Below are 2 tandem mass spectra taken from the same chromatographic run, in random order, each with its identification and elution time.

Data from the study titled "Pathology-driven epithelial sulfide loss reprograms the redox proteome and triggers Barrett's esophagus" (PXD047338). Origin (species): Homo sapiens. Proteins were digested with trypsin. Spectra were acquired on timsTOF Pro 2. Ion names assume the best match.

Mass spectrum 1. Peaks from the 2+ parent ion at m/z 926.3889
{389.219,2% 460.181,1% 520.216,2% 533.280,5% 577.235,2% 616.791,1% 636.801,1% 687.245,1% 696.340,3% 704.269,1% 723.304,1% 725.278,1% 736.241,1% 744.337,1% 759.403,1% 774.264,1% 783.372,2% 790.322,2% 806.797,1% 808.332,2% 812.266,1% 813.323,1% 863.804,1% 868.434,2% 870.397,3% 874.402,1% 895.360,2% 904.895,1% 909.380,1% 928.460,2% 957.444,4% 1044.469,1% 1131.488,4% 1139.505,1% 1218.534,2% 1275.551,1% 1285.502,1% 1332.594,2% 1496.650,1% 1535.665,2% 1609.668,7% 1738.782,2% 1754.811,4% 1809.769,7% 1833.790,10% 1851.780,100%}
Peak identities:
  389.219 y3 +GR(cit)R
  533.280 y5 +GS
  696.340 y6 +Y
  783.372 y7 +S
  870.397 y8 +S
  957.444 y9 +S
  1044.469 y10 +S
  1131.488 y11 +S
  1218.534 y12 +S
  1275.551 y13 +G
  1332.594 y14 +G
  1609.668 y17 +GGY
  520.216 b5
  577.235 b6 +G
  808.332 b9 +GSS
  895.360 b10 +S
  1535.665 y16-17
  704.269 b8-17
  790.322 b9-18
  1851.780 parent
Candidate peptides:
  NQGGYGGSSSSSSYGSGR(cit)R 85%
tR = 14.5 min

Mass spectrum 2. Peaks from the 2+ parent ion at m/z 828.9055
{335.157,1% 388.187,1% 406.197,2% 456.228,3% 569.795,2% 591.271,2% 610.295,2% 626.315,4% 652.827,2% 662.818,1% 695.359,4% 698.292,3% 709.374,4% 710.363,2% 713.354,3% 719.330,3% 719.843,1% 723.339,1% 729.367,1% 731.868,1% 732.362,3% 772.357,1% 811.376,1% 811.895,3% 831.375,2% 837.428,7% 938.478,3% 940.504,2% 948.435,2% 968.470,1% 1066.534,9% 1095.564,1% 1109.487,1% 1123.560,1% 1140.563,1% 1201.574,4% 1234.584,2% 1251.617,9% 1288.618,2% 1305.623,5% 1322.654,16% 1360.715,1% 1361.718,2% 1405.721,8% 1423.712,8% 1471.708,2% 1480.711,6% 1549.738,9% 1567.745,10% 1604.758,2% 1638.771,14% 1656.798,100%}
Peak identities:
  335.157 y4
  406.197 y5 +A
  591.271 y7 +GQ
  719.330 y8 +Q
  948.435 y10 +QT
  1201.574 y13 +PGV
  1471.708 y15 +NR
  456.228 b4
  610.295 b6 +PG
  709.374 b7 +V
  837.428 b8 +Q
  938.478 b9 +T
  1066.534 b10 +Q
  1123.560 b11 +G
  1251.617 b12 +Q
  626.315 b12(2+)
  1322.654 b13 +A
  1423.712 b14 +T
  1480.711 b15 +G
  1567.745 b16 +S
  388.187 y5-18
  1234.584 b12-17
  1305.623 b13-17
  652.827 b13-18(2+)
  731.868 b15-18(2+)
  732.362 b15-17(2+)
  1549.738 b16-18
  1095.564 a11
  1656.798 parent
Candidate peptides:
  GQNRPGVQTQGQATGSA 99%
tR = 15.2 min